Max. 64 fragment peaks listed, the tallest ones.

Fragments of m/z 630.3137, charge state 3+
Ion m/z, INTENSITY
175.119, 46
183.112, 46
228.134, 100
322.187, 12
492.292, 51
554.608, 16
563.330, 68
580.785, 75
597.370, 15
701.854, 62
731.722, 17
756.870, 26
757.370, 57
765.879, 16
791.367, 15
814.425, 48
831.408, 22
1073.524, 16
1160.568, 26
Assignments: 228.134 (b2); 580.785 (y10^2+); 563.330 (y5); 701.854 (y11^2+); 757.370 (y12-NH3^2+); 492.292 (y4); 814.425 (y7); 175.119 (y1); 1160.568 (y10); 756.870 (y12-H2O^2+); 831.408 (y13^2+); 765.879 (y12^2+); 554.608 (y13^3+); 1073.524 (y9); 322.187 (y2)
Match: LNMQK(gg)SMQNHAAVFR
Posterior probability: 0.99
Modifications: a diglycine remnant of ubiquitin on K5; Theoretical neutral mass: 1887.9196 Da; Error: -0.2 ppm; Intensity explained: 87%; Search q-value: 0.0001; Protein: Succinate dehydrogenase [ubiquinone] flavoprotein subunit, mitochondrial (Sdha, Q8K2B3); Precursor neutral mass: 1887.919 Da; Order taken from the database: L1-N2, M7-Q8, N9-H10, A12-V13

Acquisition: Organism(s): Mus musculus. Recorded for this sample: material: macrophages; treatment: interleukin-4; extract: K-ε-GG ubiquitin remnant peptide enrichment. Proteolysis was carried out with trypsin. MS/MS on Q Exactive, fragmentation by HCD.